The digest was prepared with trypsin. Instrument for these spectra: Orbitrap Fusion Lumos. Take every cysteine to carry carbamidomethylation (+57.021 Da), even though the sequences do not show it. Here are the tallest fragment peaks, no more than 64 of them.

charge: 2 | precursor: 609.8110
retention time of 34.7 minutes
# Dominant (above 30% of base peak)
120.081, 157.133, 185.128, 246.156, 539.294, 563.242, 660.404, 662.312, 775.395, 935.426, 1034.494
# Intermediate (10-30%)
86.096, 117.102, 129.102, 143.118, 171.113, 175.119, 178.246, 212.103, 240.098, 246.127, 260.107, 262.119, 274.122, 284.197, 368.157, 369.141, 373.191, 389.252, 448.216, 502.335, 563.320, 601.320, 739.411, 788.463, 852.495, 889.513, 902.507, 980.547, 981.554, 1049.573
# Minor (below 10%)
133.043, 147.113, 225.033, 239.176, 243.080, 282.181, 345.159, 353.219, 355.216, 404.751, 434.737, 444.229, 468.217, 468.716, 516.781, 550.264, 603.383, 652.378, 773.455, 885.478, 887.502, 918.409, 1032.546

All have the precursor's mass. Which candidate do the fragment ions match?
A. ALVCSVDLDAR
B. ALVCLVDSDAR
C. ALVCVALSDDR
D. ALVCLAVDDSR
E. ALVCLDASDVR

The answer is B.

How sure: 0.99
Assignments: 86.10 is Imm-L/I; 133.04 is Imm-C(cam); 157.13 is a2; 175.12 is y1; 185.13 is b2; 246.13 is internal CL-CO; 246.16 is y2; 260.11 is internal VC; 274.12 is internal CL; 284.20 is b3; 373.19 is internal LVC; 444.23 is b4; 448.22 is y4; 468.22 is y8 2+; 468.72 is y8 2+ M+1; 563.24 is y5; 662.31 is y6; 775.40 is y7; 935.43 is y8; 1034.49 is y9
Apparently also in the isolation window: AVFNQGTITIR/2 at m/z 610.34, with 171.11 is b2; 389.25 is y3; 502.34 is y4; 603.38 is y5; 660.40 is y6; 788.46 is y7; 902.51 is y8; 1049.57 is y9